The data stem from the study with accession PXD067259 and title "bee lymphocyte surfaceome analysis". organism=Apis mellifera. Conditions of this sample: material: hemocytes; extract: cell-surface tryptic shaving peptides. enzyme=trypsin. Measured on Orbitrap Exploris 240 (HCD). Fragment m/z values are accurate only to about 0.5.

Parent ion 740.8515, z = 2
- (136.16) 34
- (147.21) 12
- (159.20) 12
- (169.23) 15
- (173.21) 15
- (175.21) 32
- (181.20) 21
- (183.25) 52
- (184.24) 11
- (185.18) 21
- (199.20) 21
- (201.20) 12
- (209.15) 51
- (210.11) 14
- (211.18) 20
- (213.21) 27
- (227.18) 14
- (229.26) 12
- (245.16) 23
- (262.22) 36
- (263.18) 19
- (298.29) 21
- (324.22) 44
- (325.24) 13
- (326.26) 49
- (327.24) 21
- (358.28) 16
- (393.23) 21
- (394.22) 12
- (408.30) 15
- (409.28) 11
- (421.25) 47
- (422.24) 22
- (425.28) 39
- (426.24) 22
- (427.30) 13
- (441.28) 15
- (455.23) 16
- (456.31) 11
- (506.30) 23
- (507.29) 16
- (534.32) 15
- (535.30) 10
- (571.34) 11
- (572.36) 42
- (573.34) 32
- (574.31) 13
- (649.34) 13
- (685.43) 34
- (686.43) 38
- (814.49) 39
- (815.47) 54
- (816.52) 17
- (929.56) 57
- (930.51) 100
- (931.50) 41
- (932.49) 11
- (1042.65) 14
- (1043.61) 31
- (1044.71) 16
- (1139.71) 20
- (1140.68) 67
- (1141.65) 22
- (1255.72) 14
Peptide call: EPDPLDELFYSR
Confidence in the match: 0.99
Modified residues: none
Molecular formula: C67H97N15O23
Theoretical neutral mass: 1479.6882 Da
Precursor error: +0.2 ppm
Share of listed intensity explained: 35%
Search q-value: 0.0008
Protein match: Laminin subunit gamma-1 (LOC409474, A0A7M7MQZ9)
Residues: 23-34
Cleavage: one end was not made by the enzyme
Matched peaks: y1 (175.21); y2 (262.22); y3 (425.28); y4 (572.36); y5 (685.43); y6 (814.49); y7 (929.56); y8 (1042.65); y9 (1139.71); b2 (227.18); y2-NH3 (245.16); b2-H2O (209.15); b3-H2O (324.22); b4-H2O (421.25); b5-H2O (534.32); b6-H2O (649.34); a2 (199.20); imm Y (136.16)